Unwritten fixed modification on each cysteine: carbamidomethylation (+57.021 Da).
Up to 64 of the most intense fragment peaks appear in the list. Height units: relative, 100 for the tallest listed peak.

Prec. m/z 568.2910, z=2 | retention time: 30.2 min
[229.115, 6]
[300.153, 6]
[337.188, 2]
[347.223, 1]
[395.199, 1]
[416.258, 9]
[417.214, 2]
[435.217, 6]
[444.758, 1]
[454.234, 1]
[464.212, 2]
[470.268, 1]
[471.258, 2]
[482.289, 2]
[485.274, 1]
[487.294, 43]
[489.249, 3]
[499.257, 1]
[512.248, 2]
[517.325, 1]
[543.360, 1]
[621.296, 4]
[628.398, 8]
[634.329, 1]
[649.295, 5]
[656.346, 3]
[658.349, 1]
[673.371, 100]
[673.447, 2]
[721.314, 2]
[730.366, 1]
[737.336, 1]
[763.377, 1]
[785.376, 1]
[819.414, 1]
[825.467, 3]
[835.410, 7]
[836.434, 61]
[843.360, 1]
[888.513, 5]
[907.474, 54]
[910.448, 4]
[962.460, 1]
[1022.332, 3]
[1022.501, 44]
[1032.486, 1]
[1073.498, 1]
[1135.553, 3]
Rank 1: LDAYWAQLR - fairly high, 90%; alternatively IDAYWAQLR - very low, 5%
Elemental formula: C53H78N14O14; Mass error: -13.0 ppm; Explained intensity: 82%; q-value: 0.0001; Measured neutral mass: 1134.567 Da
What each peak is (first sequence): {"229.115": "b2", "300.153": "b3", "337.188": "y5++", "416.258": "y3", "454.234": "y7++", "470.268": "y4-NH3", "487.294": "y4", "621.296": "a5", "649.295": "b5", "656.346": "y5-NH3", "673.371": "y5", "819.414": "y6-NH3", "836.434": "y6", "907.474": "y7", "1022.501": "y8"}

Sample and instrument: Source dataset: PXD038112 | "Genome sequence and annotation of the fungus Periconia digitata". This sample is of Periconia digitata origin. The sample: strain: Y3 (CNCM I-4278); material: mycelium. Digestion protease: trypsin. The peptides were measured on timsTOF Pro.